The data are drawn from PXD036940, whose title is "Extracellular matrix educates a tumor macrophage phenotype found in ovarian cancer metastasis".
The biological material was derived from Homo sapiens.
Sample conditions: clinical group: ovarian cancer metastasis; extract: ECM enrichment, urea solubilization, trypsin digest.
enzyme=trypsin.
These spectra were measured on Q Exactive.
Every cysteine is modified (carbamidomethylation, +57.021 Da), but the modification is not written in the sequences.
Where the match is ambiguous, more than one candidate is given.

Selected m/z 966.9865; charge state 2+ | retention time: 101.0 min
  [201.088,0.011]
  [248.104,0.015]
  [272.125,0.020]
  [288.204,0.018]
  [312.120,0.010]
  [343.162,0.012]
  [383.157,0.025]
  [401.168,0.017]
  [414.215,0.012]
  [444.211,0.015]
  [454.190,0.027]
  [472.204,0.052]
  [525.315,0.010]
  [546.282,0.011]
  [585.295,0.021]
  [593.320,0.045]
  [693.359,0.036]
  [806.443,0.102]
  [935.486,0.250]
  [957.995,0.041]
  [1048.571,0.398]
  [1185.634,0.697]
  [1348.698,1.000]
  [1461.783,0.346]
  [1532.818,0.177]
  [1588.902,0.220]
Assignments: 288.204: y2, 693.359: y5, 806.443: y6, 935.486: y7, 1048.571: y8, 1185.634: y9, 593.320: y9^2+, 1348.698: y10, 1461.783: y11, 1532.818: y12, 201.088: b2, 401.168: b4, 472.204: b5, 585.295: b6, 312.120: b3-H2O, 383.157: b4-H2O, 454.190: b5-H2O, 444.211: a5, 957.995: p-H2O^2+, 272.125: internal AEA, 343.162: internal AEAA, 414.215: internal IYH
Possible sequences:
1) EAEAAIYHLQ[+0.9840]LFEELR (confidence 99%)
Mods: deamidation on Q10
Molecular formula: C88H133N21O28
From protein: Pyruvate kinase PKM (PKM, P14618)
Organism: Homo sapiens
Measured neutral mass: 1931.958 Da
Residues whose order the peaks leave open: E1-A2, E3-A4, F12-E14, L15-R16